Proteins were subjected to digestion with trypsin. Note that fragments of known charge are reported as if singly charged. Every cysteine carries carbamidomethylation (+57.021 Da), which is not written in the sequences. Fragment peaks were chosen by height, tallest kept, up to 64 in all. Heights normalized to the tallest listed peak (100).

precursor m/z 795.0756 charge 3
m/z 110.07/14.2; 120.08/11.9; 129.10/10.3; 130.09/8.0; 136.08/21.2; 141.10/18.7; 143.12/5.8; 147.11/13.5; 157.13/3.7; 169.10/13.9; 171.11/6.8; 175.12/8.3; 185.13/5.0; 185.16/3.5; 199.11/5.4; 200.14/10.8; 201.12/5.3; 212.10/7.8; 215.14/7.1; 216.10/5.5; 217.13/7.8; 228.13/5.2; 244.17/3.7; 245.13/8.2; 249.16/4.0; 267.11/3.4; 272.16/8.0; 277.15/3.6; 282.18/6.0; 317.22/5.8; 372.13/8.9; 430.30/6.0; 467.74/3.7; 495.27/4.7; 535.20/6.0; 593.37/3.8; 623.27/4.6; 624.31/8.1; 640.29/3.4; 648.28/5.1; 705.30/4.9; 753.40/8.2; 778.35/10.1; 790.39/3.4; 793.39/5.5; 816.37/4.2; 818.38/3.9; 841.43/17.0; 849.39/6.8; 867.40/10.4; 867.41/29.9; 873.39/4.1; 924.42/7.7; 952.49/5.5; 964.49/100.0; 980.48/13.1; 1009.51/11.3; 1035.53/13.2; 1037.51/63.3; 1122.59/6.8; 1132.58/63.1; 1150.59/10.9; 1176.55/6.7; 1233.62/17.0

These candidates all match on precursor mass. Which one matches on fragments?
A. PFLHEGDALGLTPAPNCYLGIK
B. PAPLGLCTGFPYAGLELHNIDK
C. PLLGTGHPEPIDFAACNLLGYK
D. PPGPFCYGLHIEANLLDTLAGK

Final answer: A, PFLHEGDALGLTPAPNCYLGIK. Counting the matched b and y ions gives 16 for A, 2 for B, 5 for C and 1 for D.

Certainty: very strong, 99%
Explained peaks: {"Imm-H": 110.07, "Imm-F": 120.08, "y_1-18": 129.10, "y_1-17": 130.09, "Imm-Y": 136.08, "int PA-28": 141.10, "int LG-28": 143.12, "y_1": 147.11, "int AL-28": 157.13, "int PA": 169.10, "int LG": 171.11, "int AL": 185.13, "int TP": 199.11, "int PN": 212.10, "int LT": 215.14, "a_2": 217.13, "b_2": 245.13, "int YL-28": 249.16, "int HE": 267.11, "int GLT": 272.16, "int YL": 277.15, "y_3": 317.22, "int PNC": 372.13, "y_4": 430.30, "b_4": 495.27, "int PNCY": 535.20, "y_5": 593.37, "b_5": 624.31, "int PNCYL": 648.28, "int PNCYLG": 705.30, "y_6": 753.40, "b_7-18": 778.35, "b_8-18": 849.39, "b_8": 867.40, "a_9": 952.49, "y_8": 964.49, "b_9": 980.48, "a_10": 1009.51, "y_9": 1035.53, "b_10": 1037.51, "a_11": 1122.59, "y_10": 1132.58, "b_11": 1150.59, "y_11": 1233.62}